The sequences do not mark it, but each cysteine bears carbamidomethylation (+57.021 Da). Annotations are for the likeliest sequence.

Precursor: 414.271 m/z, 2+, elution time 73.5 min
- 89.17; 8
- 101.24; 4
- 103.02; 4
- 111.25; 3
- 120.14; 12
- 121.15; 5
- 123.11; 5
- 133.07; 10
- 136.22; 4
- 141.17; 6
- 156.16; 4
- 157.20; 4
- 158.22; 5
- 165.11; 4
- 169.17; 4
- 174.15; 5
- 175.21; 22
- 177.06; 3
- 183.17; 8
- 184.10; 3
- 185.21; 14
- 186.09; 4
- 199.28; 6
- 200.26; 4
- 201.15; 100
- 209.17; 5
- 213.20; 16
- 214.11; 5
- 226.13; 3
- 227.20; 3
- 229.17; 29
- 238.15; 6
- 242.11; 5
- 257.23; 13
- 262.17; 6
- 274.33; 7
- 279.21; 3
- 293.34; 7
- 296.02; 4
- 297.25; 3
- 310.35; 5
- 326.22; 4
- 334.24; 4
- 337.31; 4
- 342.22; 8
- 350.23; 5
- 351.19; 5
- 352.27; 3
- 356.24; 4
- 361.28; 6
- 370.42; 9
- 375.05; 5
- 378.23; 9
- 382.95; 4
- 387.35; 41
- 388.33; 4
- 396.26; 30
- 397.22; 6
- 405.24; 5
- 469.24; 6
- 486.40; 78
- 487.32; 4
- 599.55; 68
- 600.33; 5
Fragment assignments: y1 +R (175.21) | y2 +V (274.33) | y3 +L (387.35) | y4 +V (486.40) | y5 +I (599.55) | b2 +DL (229.17) | b3 +I (342.22) | y2-NH3 (257.23) | a2 (201.15) | y3 isotope (388.33) | y4 isotope (487.32)
Potential peptides:
#1 DLIVLVR [0.99]
Modified residues: none | Formula: C38H70N10O10 | Calculated monoisotopic mass: 826.5276 Da | Intensity explained: 54% | From protein: Ribosome maturation factor RimP (rimP, Q9RTG8) | Location: 37-43 | Species: Deinococcus radiodurans | Observed mass: 826.527 Da | Stretches of unproven order: D1-L2

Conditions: Protease: trypsin. The data were collected using HCD fragmentation. Fragment m/z values are accurate only to about 0.5.